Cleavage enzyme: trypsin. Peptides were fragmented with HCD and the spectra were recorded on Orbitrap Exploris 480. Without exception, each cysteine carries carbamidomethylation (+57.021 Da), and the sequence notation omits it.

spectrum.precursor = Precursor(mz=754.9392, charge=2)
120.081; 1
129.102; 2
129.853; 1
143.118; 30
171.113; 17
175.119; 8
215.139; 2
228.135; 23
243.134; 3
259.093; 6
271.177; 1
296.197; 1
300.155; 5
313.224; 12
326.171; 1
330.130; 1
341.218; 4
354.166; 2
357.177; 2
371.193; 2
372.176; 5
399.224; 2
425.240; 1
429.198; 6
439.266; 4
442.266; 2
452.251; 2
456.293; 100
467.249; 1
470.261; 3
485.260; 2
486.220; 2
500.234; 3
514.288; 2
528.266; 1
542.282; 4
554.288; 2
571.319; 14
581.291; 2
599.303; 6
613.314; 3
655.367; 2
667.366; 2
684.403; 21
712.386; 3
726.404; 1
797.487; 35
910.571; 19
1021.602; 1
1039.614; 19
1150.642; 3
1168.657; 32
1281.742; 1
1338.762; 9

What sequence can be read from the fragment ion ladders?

Precursor neutral mass is 1507.864 Da (m/z 754.9392, charge state 2+).

y series, read from the C-terminus, starting from water plus a proton (19.018):
y1 175.119: +156.101 = R
y(n) 456.293: +281.174 = a gap that this step does not resolve
y(n) 571.319: +115.026 = D
y(n) 684.403: +113.084 = L/I
y(n) 797.487: +113.084 = L/I
y(n) 910.571: +113.084 = L/I
y(n) 1039.614: +129.043 = E
y(n) 1168.657: +129.043 = E
y(n) 1281.742: +113.085 = L/I
y(n) 1338.762: +57.020 = G
Gap between the last y ion and the whole peptide (MH+): 170.11 = maybe A + V, or G + L/I; order not shown

Starting from a proton (1.007), the b series reads from the N-terminus:
b2 171.113: +170.106 = maybe A + V, or G + L/I; order not shown
b3 228.135: +57.022 = G
b4 341.218: +113.083 = L/I
b5 470.261: +129.043 = E
b6 599.303: +129.042 = E
b7 712.386: +113.083 = L/I
b(n) 1150.642: +438.256 = a gap that this step does not resolve
Delta (MH+ - H2O - last b): 340.22 = a gap that this step does not resolve

From b 1150.642, y 456.293 and the neutral mass: 97.06 = P
From b 1150.642, y 175.119 and the neutral mass: 184.12 = maybe A + L/I; order not shown

Together the steps give [170.106 Da]GLEELLLDP[184.12 Da]R, with each open stretch written as its mass. I and L are not distinguished.

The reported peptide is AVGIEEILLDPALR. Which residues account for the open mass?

Gap 170.106 -> AV (170.106)
Gap 184.12 -> AL (184.121)
The peptide's calculated mass is 1507.861 Da.

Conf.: almost certain
Identified fragments:
y1	175.119
y4	456.293
y5	571.319
y6	684.403
y7	797.487
y8	910.571
y9	1039.614
y10	1168.657
y11	1281.742
y12	1338.762
b2	171.113
b3	228.135
b4	341.218
b5	470.261
b6	599.303
b7	712.386
b11	1150.642
y2-NH3	271.177
y4-NH3	439.266
y5-NH3	554.288
y9-H2O	1021.602
b5-H2O	452.251
b6-H2O	581.291
a2	143.118
a4	313.224
a5	442.266
internal IE-CO	215.139
internal IE	243.134
internal EE	259.093
internal GIE	300.155
internal LDP	326.171
internal IEE-H2O	354.166
internal IEE	372.176
internal VGIE	399.224
internal GIEE	429.198
internal IEEI	485.260